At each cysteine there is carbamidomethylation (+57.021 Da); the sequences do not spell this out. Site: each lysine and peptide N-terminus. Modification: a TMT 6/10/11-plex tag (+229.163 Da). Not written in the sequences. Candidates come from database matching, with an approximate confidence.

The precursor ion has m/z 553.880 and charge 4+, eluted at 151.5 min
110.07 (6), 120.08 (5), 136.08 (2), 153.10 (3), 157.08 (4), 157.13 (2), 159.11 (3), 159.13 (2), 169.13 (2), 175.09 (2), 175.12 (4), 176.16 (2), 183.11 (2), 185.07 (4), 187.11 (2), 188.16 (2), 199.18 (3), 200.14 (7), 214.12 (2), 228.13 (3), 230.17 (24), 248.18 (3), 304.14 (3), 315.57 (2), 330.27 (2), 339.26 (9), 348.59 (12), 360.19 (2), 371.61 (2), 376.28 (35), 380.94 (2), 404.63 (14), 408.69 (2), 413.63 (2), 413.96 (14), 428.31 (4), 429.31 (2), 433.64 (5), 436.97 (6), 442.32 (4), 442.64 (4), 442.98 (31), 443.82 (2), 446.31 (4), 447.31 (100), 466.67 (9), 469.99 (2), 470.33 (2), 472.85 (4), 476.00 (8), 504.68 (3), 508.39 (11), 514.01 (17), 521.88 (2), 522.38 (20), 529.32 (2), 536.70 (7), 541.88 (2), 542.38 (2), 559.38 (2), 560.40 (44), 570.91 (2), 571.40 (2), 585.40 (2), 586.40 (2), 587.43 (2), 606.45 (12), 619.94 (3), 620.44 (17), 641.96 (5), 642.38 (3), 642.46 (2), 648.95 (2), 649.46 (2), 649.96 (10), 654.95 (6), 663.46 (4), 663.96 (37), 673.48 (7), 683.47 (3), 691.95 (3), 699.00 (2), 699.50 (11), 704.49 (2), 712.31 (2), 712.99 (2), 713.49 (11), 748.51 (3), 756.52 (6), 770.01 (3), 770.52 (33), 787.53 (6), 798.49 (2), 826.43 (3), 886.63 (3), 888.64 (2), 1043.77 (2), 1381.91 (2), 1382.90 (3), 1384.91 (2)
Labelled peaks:
376.28,y(1) +K
447.31,y(2) +A
560.40,y(3) +L
673.48,y(4) +L
787.53,y(5) +N
587.43,b(1) +K
472.85,b(2)++ +K
315.57,b(2)+++
1043.77,b(3) +V
522.38,b(3)++
348.59,b(3)+++
570.91,b(4)++ +P
380.94,b(4)+++
620.44,b(5)++ +V
413.96,b(5)+++
663.96,b(6)++ +S
442.98,b(6)+++
713.49,b(7)++ +V
476.00,b(7)+++
770.52,b(8)++ +N
514.01,b(8)+++
654.95,b(6)-H2O++
704.49,b(7)-H2O++
159.11,int. VS-CO
187.11,int. VS
200.14,int. NL-CO
214.12,int. VN
228.13,int. NL
230.17,intact tag
Proposed sequence: KKVPVSVNLLAK, high
PTMs: only the fixed ones
Formula: C92[13C]16H190N20[15N]4O23
Intensity explained: 64%
Cleavages seen: 11 of 11
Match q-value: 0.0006
Protein match: Ribosomal L1 domain-containing protein 1 (Rsl1d1, Q8BVY0)
Position in protein: 176-187
Order taken from the database: none

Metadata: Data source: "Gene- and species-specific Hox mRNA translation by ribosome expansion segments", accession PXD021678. Sampled organism(s): Mus musculus. Sample details: strain: C3H/10T1/2; material: cell lysate; extract: 4xS1m aptamer RNA pulldown, RNase A eluate. The proteins had been digested by trypsin. Which instrument and fragmentation? LTQ Orbitrap Elite and HCD.